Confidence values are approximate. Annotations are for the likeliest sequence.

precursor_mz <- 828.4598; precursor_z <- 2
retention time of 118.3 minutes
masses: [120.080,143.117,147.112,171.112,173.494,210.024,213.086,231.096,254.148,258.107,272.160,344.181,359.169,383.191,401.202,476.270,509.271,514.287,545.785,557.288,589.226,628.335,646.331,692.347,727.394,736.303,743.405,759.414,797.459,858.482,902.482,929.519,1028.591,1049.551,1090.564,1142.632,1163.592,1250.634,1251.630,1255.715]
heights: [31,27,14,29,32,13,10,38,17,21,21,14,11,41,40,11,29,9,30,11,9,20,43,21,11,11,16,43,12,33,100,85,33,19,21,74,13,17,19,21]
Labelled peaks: 120.080 [F immonium], 143.117 [a2], 147.112 [y1], 171.112 [b2], 213.086 [TE-H2O internal], 231.096 [TE internal], 254.148 [b3-H2O], 272.160 [b3], 344.181 [TEI internal], 383.191 [b4-H2O], 401.202 [b4], 509.271 [y4], 514.287 [b5], 628.335 [b6], 646.331 [y5], 727.394 [b7], 743.405 [y13^2+], 759.414 [y6], 858.482 [y7], 929.519 [y8], 1028.591 [y9], 1142.632 [y10], 1255.715 [y11]
Top hit: AVTEINVAVLHSFQK (near certain)
Formula: C75H122N20O22
Monoisotopic mass: 1654.9043 Da
Error: +0.5 ppm
Cleavages seen: 11 of 14
Probably co-isolated: EGAFSNFPISEETVK [z=2] - 258.107 [b3], 476.270 [y4], 692.347 [y6], 902.482 [y8], 1049.551 [y9], 1163.592 [y10]

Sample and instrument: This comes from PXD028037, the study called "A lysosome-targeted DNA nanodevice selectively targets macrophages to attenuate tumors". Sample source (organism): Mus musculus. Peptides were produced with trypsin as the protease. Which instrument and fragmentation? Orbitrap Fusion Lumos and HCD.